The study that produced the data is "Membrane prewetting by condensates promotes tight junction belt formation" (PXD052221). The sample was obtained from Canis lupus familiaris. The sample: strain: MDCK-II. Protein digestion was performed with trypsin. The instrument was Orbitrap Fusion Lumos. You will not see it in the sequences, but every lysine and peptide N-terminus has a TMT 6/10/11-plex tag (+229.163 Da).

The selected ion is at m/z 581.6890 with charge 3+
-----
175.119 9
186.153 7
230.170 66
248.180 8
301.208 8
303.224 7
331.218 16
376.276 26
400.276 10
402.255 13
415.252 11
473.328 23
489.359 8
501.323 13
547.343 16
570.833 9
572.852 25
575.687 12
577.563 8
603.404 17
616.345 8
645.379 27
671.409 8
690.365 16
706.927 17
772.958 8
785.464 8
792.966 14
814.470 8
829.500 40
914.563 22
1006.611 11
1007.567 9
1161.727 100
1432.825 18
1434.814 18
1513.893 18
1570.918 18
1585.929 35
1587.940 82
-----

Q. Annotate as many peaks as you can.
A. {"cleaved tag": 230.170, "a1": 303.224, "b1": 331.218, "y1": 376.276, "b2": 402.255, "y5++": 415.252, "a3": 473.328, "y2": 489.359, "b3": 501.323, "b9++": 570.833, "parent-H2O+++": 575.687, "y3": 603.404, "b5": 645.379, "y10++": 671.409, "y11++": 706.927, "y5": 829.500, "b7": 914.563}

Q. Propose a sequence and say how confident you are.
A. TAVSGIRPENLK - high, 99%

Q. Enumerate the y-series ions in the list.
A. y1, y2, y3, y5, y10 and y11.

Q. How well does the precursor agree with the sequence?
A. Against the calculated m/z of 581.6891, the error is -0.3 ppm.

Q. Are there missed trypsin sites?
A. No site was missed.